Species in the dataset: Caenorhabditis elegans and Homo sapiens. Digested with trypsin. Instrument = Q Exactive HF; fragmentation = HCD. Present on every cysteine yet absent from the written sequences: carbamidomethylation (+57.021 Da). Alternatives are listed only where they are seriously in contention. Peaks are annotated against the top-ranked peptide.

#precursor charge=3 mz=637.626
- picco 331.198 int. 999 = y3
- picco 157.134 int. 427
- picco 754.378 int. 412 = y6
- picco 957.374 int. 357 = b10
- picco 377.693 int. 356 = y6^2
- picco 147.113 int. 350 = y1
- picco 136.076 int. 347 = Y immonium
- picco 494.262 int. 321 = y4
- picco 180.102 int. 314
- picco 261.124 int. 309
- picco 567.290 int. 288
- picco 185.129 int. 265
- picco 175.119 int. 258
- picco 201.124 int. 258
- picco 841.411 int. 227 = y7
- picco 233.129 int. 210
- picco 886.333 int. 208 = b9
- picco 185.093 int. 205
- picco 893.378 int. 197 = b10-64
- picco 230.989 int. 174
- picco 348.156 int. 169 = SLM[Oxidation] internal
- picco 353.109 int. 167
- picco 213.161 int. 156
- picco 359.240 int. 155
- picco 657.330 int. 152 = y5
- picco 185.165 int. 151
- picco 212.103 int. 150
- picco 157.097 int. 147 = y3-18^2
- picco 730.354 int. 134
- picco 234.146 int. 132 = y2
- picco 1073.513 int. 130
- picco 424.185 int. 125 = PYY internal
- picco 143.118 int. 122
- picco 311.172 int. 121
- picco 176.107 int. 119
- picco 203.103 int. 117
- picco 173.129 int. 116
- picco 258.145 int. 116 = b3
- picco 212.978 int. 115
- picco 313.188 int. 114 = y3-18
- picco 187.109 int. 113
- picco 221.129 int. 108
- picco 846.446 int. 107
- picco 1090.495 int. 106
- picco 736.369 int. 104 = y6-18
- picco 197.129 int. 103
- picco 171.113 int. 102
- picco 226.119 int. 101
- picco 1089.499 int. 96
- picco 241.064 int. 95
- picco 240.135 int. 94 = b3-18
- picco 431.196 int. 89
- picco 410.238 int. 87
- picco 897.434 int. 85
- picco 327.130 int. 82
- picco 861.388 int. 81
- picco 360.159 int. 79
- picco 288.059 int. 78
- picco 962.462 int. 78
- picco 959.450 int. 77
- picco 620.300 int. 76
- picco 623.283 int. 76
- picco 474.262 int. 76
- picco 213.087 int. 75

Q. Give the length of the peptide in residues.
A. 18 amino acid residues.

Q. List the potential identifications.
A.
1. GSLM[Oxidation]HGDGDALSPYYPSK: confident, 99%
Further peaks fit a co-eluting peptide: AIMDIYPEGHK (2+, m/z 637.32): 185.129 is b2; 431.196 is b4; 567.290 is y5; 730.354 is y6; 1089.499 is y9